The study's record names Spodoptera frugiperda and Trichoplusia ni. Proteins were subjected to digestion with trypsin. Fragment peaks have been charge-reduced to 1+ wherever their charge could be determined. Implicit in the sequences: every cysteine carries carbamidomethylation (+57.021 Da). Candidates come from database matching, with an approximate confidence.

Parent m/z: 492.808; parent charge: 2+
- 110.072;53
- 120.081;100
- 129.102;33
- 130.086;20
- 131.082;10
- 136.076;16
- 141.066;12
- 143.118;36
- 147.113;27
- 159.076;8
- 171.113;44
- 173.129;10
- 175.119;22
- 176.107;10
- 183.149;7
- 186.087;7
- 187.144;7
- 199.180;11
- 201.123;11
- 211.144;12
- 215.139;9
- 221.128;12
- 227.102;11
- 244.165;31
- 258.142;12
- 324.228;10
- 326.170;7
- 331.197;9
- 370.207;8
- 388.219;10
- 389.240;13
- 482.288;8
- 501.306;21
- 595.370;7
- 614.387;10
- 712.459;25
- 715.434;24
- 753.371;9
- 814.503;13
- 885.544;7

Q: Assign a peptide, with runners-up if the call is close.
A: VAVTIIGSPK - 99%

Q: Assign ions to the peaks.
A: 129.102: y1-18; 130.086: y1-17; 143.118: a2; 147.113: y1; 171.113: b2; 244.165: y2; 331.197: y3; 370.207: y4-18; 388.219: y4; 501.306: y5; 614.387: y6; 715.434: y7; 814.503: y8; 885.544: y9

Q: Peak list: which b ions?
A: b2.

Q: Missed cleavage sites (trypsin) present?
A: No site was missed.

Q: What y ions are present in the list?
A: y1, y2, y3, y4, y5, y6, y7, y8 and y9.